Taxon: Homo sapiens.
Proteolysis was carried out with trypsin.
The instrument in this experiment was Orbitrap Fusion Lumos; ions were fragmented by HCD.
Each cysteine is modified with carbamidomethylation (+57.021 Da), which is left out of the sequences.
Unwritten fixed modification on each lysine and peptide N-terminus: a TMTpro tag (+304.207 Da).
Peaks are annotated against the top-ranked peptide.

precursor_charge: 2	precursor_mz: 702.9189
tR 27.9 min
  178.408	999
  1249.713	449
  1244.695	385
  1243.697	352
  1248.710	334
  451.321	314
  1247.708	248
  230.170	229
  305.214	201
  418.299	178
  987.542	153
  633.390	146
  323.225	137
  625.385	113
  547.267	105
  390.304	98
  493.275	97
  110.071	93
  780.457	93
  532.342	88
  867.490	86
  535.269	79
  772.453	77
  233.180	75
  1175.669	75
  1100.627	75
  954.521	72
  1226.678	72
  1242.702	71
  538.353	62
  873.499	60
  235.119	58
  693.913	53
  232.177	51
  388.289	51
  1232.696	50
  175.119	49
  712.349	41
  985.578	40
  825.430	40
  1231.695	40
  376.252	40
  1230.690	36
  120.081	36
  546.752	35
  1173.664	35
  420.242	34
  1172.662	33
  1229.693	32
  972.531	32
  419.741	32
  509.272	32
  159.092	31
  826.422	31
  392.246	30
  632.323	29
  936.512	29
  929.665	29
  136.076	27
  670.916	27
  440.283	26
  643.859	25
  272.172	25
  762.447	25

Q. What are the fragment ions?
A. y1 +K = 451.321; y2 +S = 538.353; y3 +S = 625.385; y4 +F = 772.453; y5 +T = 873.499; y6 +N = 987.542; b1 +L = 418.299; b2 +N = 532.342; b3 +T = 633.390; b4 +F = 780.457; b5 +S = 867.490; b6 +S = 954.521; b4-H2O = 762.447; b6-H2O = 936.512; a1 = 390.304; precursor-H2O++ = 693.913; Imm-F = 120.081; cleaved tag = 305.214

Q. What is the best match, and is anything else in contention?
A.
* LNTFSSK | 99%

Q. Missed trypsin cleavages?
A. No.

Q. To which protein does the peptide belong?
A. Coronin-1C (CORO1C, Q9ULV4), residues 305 to 311 (not unique: other genes encoding it, 1).

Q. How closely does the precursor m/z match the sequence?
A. The calculated m/z is 702.9208, so the error is -2.6 ppm.